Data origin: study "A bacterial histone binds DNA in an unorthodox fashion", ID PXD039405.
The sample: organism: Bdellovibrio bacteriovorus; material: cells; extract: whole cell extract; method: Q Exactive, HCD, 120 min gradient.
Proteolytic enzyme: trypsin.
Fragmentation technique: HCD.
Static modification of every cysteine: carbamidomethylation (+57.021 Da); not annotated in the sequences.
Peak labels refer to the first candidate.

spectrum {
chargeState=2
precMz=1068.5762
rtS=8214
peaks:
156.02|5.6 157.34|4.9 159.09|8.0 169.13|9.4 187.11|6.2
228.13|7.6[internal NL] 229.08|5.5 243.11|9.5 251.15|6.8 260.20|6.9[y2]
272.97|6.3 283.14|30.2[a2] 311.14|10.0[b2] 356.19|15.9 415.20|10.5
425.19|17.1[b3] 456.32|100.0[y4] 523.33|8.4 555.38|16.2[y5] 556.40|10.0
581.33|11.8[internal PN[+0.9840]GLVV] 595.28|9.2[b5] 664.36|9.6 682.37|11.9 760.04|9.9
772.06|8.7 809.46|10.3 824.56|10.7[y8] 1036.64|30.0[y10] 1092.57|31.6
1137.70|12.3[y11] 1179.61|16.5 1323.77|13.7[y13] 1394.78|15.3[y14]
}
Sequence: YFNLGFAADTPN[+0.9840]GLVVPVIK (65%); or YFNIGFAADTPN[+0.9840]GLVVPVIK (30%)
Observed mass: 2135.138 Da